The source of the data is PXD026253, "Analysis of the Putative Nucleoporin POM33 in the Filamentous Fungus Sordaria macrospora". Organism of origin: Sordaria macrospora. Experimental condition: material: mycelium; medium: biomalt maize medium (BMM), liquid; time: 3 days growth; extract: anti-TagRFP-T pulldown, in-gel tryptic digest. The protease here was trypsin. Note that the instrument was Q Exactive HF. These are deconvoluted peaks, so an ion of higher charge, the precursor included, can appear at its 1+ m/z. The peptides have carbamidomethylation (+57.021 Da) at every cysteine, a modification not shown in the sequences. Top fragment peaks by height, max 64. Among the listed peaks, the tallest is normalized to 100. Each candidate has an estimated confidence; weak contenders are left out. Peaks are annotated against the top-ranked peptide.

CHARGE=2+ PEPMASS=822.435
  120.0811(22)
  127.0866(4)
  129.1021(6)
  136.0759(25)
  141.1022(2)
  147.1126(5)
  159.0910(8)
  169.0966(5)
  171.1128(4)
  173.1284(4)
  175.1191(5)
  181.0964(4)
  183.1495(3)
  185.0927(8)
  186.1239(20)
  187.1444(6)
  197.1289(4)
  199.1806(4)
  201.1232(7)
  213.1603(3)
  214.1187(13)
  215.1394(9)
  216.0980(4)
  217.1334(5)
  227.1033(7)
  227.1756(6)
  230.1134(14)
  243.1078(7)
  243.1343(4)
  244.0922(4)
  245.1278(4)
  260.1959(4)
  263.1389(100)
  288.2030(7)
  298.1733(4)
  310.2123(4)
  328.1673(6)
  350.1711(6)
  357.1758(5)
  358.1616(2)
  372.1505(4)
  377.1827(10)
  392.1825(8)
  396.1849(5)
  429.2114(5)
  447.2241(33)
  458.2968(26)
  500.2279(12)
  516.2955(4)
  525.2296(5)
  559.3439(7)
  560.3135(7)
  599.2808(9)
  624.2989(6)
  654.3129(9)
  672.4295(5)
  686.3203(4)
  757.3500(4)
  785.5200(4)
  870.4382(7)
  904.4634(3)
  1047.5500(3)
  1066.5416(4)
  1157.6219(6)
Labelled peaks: 263.1389: y2 +PF, 350.1711: y3 +S, 447.2241: y4 +P, 560.3135: y5 +L, 243.1078: b2 +NQ, 372.1505: b3 +E, 599.2808: b5 +QV, 686.3203: b6 +S, 757.3500: b7 +A, 870.4382: b8 +L, 245.1278: y2-H2O, 429.2114: y4-H2O, 1066.5416: b10-H2O, 357.1758: EQV internal, 120.0811: imm. F
Sequences that fit:
- NQEQVSALLTLPSPF [secure]
Modifications: none; Residues the ladder does not order: N1-Q2, Q4-V5, L9-T10, P14-F15